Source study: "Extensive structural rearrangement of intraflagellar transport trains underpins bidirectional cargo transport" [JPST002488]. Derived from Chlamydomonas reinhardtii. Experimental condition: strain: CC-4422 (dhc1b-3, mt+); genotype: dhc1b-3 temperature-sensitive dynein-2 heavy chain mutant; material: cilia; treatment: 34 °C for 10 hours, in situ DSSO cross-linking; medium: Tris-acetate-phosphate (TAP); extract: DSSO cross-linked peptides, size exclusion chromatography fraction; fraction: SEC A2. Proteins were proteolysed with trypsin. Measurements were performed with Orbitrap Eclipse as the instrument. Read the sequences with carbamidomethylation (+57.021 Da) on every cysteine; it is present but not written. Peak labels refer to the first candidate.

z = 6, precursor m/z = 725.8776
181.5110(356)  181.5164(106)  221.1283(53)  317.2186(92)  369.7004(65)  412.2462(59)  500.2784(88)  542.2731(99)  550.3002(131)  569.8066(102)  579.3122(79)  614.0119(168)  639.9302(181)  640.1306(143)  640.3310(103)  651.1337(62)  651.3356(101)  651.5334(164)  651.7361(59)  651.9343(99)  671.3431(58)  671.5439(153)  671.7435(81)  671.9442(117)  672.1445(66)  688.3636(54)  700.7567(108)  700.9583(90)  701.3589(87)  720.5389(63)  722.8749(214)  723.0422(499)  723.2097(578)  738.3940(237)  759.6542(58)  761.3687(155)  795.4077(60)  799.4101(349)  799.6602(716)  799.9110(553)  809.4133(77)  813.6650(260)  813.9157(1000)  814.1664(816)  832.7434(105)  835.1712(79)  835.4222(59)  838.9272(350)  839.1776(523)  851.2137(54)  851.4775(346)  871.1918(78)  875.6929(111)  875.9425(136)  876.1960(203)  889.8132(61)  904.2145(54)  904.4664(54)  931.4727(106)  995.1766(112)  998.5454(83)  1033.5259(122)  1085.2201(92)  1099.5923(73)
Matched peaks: 317.22 -> y3 +VAK, 761.37 -> y7, 931.47 -> y9 +GI, 614.01 -> y17+++, 995.18 -> y27+++, 542.27 -> b5, 738.39 -> b7 +PV, 369.70 -> b7++, 851.48 -> b8 +L, 998.55 -> b9 +F, 1099.59 -> b10 +T, 550.30 -> b10++, 569.81 -> b11-H2O++, 722.87 -> precursor-H2O^6, 723.04 -> precursor-NH3^6, 723.21 -> precursor-NH3^6 isotope
Rank 1: LAGHYPVLFTGPNGTCAHEFILDLRPLKETAGIEAEDVAK, fairly high, 90%
PTMs: only the fixed ones
Formula: C196H305N51O59S
Theoretical neutral mass: 4349.2154 Da
Error: +1.5 ppm
Share of listed intensity explained: 26%
Bonds covered: 10 of 39
Source protein: Glycine cleavage system P protein (CHLRE_12g534800v5, A8IVM9)
Position in protein: 869-908
Taxon: Chlamydomonas reinhardtii
Precursor neutral mass: 4349.222 Da
Stretches of unproven order: L1-Y5, P6-V7, G11-N13, G14-D23, L24-A31, G32-I33, E34-D37, V38-K40